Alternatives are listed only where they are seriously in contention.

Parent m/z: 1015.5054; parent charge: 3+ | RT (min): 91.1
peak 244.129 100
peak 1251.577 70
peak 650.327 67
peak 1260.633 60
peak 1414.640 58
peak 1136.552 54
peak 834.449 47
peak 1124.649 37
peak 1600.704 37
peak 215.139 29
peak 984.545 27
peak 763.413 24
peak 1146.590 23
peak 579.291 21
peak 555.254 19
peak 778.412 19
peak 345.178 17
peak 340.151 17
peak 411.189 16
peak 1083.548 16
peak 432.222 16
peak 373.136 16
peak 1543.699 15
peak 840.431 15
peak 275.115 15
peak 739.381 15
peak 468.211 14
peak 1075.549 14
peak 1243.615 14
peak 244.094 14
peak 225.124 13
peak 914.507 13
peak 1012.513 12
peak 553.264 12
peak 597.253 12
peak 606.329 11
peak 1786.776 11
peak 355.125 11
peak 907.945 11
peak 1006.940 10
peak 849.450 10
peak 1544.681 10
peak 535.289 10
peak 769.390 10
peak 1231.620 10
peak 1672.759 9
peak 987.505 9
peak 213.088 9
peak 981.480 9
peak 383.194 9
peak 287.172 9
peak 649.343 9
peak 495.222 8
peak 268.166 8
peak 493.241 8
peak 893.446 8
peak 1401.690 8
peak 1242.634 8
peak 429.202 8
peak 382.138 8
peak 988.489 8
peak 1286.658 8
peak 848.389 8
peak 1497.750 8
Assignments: y2 244.129, b3 268.166, y3 345.178, b5-17 493.241, internal TK(cam)FT 535.289, internal PGTNNA 555.254, b6-17 606.329, y6 778.412, y7 849.450, b18(2+) 907.945, b19(2+) 981.480, y8 1012.513, b10 1075.549, y9 1083.548, b11 1146.590, b12-18 1242.634, b12-17 1243.615, b12 1260.633, b15-18 1497.750
Ranking:
- GPLQNLSDHLANPGTNNAFAYATK(cam)FTPQ (about even, 40%)
Neutral mass: 3043.494 Da

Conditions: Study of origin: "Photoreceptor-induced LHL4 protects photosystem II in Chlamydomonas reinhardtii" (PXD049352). The biological source of the sample is Chlamydomonas reinhardtii. The protease used was trypsin. Acquisition was done on Orbitrap Exploris 480.